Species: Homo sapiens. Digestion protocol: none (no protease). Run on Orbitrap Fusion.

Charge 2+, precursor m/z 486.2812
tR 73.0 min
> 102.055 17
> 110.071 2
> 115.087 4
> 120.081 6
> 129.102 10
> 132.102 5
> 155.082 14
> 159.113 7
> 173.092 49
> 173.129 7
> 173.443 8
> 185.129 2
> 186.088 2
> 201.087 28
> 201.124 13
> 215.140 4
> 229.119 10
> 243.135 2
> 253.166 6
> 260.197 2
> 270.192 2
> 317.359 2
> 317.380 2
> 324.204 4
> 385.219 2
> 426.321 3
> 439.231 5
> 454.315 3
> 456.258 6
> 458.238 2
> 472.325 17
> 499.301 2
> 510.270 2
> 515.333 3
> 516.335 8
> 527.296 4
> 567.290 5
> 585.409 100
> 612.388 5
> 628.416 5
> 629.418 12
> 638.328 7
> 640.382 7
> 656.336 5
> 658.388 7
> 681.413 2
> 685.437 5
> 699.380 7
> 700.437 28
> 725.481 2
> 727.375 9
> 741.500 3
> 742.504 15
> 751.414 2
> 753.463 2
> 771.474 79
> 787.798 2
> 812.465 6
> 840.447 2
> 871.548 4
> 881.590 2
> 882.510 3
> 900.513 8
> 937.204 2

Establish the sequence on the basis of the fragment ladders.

The 2+ precursor at m/z 486.2812 corresponds to a neutral mass of 970.548 Da.

y ions, from the C-terminus, starting at water plus a proton (19.018):
y1 132.102: +113.084 = L/I
y? 472.325: +340.223 = a gap that this step does not resolve
y? 585.409: +113.084 = L/I
y? 700.437: +115.028 = D
y? 771.474: +71.037 = A
y? 900.513: +129.039 = E
From the final y ion to the full peptide (MH+): 71.04 = A

b ions: N-terminus first, starting mass one proton (1.007):
b2 201.087: +200.080 = possibly A + E, or C + P (order not shown)
b? 656.336: +455.249 = a gap that this step does not resolve
b? 727.375: +71.039 = A
Final b -> MH+ less water: 226.17 = a mass that would fit L/I + L/I

Across the two ladders, b 656.336 to the complement of y 472.325: 156.10 = R
Across the two ladders, b 727.375 to the complement of y 132.102: 113.09 = L/I

The match is AEADLRALL (calculated mass 970.545 Da). The ladders do not distinguish L from I.

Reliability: very high, 99%
Fragment annotation:
y1+: 132.102
y4+: 472.325
y5+: 585.409
y6+: 700.437
y7+: 771.474
y8+: 900.513
b2+: 201.087
b6+: 656.336
b7+: 727.375
y4-H2O+: 454.315
y7-H2O+: 753.463
y8-H2O+: 882.510
b6-H2O+: 638.328
a2+: 173.092
a7+: 699.380
internal-AL: 185.129
internal-DL-CO: 201.124
internal-DL: 229.119
internal-LR: 270.192
internal-DLR: 385.219
internal-ADLR: 456.258
immonium E: 102.055